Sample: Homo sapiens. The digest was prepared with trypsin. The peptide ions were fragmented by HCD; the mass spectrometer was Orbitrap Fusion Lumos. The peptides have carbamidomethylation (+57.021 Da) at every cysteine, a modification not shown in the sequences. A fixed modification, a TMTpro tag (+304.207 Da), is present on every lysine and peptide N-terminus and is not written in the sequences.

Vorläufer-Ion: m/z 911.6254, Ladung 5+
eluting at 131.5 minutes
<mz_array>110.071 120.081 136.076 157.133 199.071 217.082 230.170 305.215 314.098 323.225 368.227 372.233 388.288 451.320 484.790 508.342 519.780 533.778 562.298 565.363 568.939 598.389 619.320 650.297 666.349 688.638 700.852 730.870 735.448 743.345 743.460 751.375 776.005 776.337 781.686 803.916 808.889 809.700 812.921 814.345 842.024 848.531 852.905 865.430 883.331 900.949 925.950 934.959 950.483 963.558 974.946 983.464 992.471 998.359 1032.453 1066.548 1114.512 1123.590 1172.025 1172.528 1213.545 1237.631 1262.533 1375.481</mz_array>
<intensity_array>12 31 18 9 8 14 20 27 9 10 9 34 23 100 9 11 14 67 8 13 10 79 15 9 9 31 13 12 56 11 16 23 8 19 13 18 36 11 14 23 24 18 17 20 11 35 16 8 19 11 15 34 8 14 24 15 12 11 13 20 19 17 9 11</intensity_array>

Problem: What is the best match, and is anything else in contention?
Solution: RGRS(ph)PQPPAEEDEDDFDDTLVAIDTYNCDLHFK
ID confidence: 0.99
Also possible: none close

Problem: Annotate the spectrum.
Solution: 451.320 [y1], 598.389 [y2], 735.448 [y3], 368.227 [y3++], 848.531 [y4], 963.558 [y5], 1123.590 [y6], 562.298 [y6++], 1237.631 [y7], 619.320 [y7++], 700.852 [y8++], 751.375 [y9++], 808.889 [y10++], 865.430 [y11++], 900.949 [y12++], 950.483 [y13++], 1066.548 [b6], 533.778 [b6++], 666.349 [b9++], 730.870 [b10++], 852.905 [b12++], 568.939 [b12+++], 974.946 [b14++], 650.297 [b14+++], 1032.453 [b15++], 688.638 [b15+++], 776.005 [b17+++], 814.345 [b18+++], 743.460 [b4-H3PO4], 372.233 [b4-H3PO4++], 484.790 [b6-H3PO4++], 803.916 [b12-H3PO4++], 925.950 [b14-H3PO4++], 983.464 [b15-H3PO4++], 1114.512 [b17-H3PO4++], 1172.025 [b18-H3PO4++], 1262.533 [b19-H2O++], 199.071 [int DT-H2O], 217.082 [int DT], 110.071 [Imm-H], 120.081 [Imm-F], 136.076 [Imm-Y], 305.215 [whole tag], 776.337 [b17+++ M+1], 1172.528 [b18-H3PO4++ M+1]

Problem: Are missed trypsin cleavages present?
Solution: 2; cleavage was missed after R1 and R3.

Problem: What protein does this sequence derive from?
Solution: Heterogeneous nuclear ribonucleoprotein U-like protein 1 (HNRNPUL1, Q9BUJ2), residues 191 to 223.